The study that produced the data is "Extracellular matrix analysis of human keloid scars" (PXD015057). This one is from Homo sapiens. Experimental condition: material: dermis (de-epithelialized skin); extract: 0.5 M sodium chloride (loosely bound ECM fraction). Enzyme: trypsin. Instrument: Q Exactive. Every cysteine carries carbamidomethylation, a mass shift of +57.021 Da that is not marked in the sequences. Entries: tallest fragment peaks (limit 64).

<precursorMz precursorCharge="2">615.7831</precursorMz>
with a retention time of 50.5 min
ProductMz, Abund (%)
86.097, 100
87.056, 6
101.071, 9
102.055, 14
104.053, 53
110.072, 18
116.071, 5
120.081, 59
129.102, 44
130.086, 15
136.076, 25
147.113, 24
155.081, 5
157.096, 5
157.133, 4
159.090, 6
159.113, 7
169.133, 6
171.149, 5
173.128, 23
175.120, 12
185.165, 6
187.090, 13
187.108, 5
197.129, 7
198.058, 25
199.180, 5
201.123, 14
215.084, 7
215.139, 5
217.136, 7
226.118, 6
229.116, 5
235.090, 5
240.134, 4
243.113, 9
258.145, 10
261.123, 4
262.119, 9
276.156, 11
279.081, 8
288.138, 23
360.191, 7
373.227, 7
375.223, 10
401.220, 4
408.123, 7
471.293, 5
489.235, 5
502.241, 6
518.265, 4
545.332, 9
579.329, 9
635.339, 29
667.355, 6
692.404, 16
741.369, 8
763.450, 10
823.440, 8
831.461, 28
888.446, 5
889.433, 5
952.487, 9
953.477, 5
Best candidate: M[Oxidation]MEMFGLVEK, 0.70 / MM[Oxidation]EMFGLVEK, 0.30
These differ only in where the modification sits.
Protein's organism: Homo sapiens
Precursor neutral mass: 1229.552 Da
Marked peaks, taking the likeliest candidate: 147.113 is y1 +K; 276.156 is y2 +E; 375.223 is y3 +V; 545.332 is y5 +GL; 692.404 is y6 +F; 823.440 is y7 +M; 952.487 is y8 +E; 279.081 is b2 +M[Oxidation]M; 408.123 is b3 +E; 129.102 is y1-H2O; 130.086 is y1-NH3; 258.145 is y2-H2O; 215.084 is b2-CH4SO; 201.123 is VE-CO internal; 229.116 is VE internal; 86.097 is imm L/I; 102.055 is imm E; 104.053 is imm M; 120.081 is imm F